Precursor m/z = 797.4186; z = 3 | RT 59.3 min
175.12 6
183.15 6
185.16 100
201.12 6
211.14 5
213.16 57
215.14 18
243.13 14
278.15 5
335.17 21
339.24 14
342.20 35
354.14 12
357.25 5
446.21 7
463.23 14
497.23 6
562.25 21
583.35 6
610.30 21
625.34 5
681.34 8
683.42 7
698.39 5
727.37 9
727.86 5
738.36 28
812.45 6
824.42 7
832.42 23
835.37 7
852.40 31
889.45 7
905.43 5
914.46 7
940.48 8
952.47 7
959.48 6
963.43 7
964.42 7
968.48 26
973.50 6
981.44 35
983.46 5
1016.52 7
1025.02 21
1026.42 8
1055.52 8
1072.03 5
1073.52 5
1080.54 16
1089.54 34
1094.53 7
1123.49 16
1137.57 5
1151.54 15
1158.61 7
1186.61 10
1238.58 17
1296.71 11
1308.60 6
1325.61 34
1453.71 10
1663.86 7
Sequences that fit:
1. VIELGTNPLKSSGIENGAFQGMK 99%
Elemental formula: C104H172N28O34S | Theoretical neutral mass: 2389.2311 Da | Matched intensity: 76% | Bonds covered: 18 of 22 | Organism: Homo sapiens | Observed mass: 2389.234 Da | Cleavage: one end was not made by the enzyme | Order not shown by the fragments: V1-I2, G5-T6, P8-L9, M22-K23
Peak identities:
175.12 6 unassigned
183.15 6 internal PL-CO
185.16 100 a2
201.12 6 unassigned
211.14 5 internal PL
213.16 57 b2
215.14 18 internal IE-CO
243.13 14 internal IE
278.15 5 y2
335.17 21 y3
339.24 14 internal PLK
342.20 35 b3
354.14 12 unassigned
357.25 5 unassigned
446.21 7 y4-NH3
463.23 14 y4
497.23 6 unassigned
562.25 21 unassigned
583.35 6 unassigned
610.30 21 y5
625.34 5 unassigned
681.34 8 y6
683.42 7 unassigned
698.39 5 unassigned
727.37 9 unassigned
727.86 5 unassigned
738.36 28 y7
812.45 6 unassigned
824.42 7 unassigned
832.42 23 y16^2+
835.37 7 unassigned
852.40 31 y8
889.45 7 y17^2+
905.43 5 unassigned
914.46 7 unassigned
940.48 8 unassigned
952.47 7 unassigned
959.48 6 y19-H2O^2+
963.43 7 y9-H2O
964.42 7 y9-NH3
968.48 26 y19^2+
973.50 6 unassigned
981.44 35 y9
983.46 5 unassigned
1016.52 7 y20-NH3^2+
1025.02 21 y20^2+
1026.42 8 unassigned
1055.52 8 unassigned
1072.03 5 unassigned
1073.52 5 unassigned
1080.54 16 y21-H2O^2+
1089.54 34 y21^2+
1094.53 7 y10
1123.49 16 unassigned
1137.57 5 y22-NH3^2+
1151.54 15 y11
1158.61 7 unassigned
1186.61 10 unassigned
1238.58 17 y12
1296.71 11 b13
1308.60 6 unassigned
1325.61 34 y13
1453.71 10 y14
1663.86 7 y16

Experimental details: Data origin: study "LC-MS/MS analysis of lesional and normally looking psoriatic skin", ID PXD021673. Sample organism: Homo sapiens. Experimental condition: material: healthy skin; clinical group: healthy volunteer. Enzyme: trypsin. MS2 spectra: HCD, acquired on Q Exactive.